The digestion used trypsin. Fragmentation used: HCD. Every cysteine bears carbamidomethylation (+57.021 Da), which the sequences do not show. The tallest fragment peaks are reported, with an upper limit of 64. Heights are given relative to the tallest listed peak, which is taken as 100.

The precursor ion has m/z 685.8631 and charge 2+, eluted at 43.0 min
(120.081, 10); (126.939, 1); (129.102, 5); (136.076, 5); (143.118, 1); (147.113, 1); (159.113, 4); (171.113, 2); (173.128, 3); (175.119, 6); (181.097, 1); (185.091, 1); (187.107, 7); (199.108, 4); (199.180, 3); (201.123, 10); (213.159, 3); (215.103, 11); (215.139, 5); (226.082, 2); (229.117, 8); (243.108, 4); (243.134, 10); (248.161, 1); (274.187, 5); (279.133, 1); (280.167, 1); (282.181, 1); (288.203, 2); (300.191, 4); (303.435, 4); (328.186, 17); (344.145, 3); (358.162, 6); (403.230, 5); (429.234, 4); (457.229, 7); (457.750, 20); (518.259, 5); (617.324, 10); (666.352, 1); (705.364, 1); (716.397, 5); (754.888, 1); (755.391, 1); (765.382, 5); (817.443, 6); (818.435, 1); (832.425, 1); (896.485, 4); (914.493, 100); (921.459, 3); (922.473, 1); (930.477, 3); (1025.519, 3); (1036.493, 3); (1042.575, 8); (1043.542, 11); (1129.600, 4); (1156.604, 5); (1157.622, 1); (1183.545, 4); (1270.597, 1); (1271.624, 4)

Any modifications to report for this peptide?
No, there is none to report.

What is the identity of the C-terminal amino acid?
Arginine, symbol R.

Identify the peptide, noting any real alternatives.
VDLEPTVVDEVR (0.99)

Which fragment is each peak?
| m/z | ion |
|---|---|
| 175.119 | y1 |
| 274.187 | y2 |
| 403.230 | y3 |
| 518.259 | y4 |
| 617.324 | y5 |
| 716.397 | y6 |
| 817.443 | y7 |
| 914.493 | y8 |
| 457.750 | y8++ |
| 1043.542 | y9 |
| 1156.604 | y10 |
| 215.103 | b2 |
| 328.186 | b3 |
| 457.229 | b4 |
| 896.485 | y8-H2O |
| 1025.519 | y9-H2O |
| 187.107 | a2 |
| 300.191 | a3 |
| 429.234 | a4 |
| 171.113 | PT-CO internal |
| 173.128 | TV-CO internal |
| 181.097 | PT-H2O internal |
| 199.108 | PT internal |
| 201.123 | TV internal |
| 215.139 | LE-CO internal |
| 229.117 | DL internal |
| 243.134 | LE internal |
| 344.145 | VDE internal |
| 358.162 | DLE internal |